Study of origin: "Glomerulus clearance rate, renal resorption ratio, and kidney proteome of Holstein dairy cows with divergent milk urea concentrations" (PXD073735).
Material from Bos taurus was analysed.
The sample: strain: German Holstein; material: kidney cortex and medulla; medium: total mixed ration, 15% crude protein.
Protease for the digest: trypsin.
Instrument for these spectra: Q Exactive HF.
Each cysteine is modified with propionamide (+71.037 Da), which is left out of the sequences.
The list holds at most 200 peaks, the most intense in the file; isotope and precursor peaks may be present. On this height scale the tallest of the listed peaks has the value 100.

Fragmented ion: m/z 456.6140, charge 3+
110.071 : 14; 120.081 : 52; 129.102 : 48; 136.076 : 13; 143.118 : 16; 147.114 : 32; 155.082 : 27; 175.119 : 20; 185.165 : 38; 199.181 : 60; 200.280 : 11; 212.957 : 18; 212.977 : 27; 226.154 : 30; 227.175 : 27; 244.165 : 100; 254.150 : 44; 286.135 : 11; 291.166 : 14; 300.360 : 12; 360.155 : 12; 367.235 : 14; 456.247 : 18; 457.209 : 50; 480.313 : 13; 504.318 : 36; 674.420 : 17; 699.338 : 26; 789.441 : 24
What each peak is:
147.114: y1 +K
244.165: y2 +P
504.318: y4 +FL
674.420: y6 +GI
789.441: y7 +D
227.175: b2 +II
480.313: b5 +PGV
129.102: y1-H2O
226.154: y2-H2O
199.181: a2
155.082: int. PG
254.150: int. PGV
367.235: int. IPGV
120.081: immonium F
Rank 1: IIPGVVDGIFLPK
Probability correct: 0.99
Calculated mass: 1366.8224 Da; Matched intensity: 64%; Bonds covered: 7 of 12; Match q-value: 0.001; From protein: Carboxylic ester hydrolase (CES2, A0AAA9SR03); Protein positions: 307-319; Protein's organism: Bos taurus; Observed mass: 1366.820 Da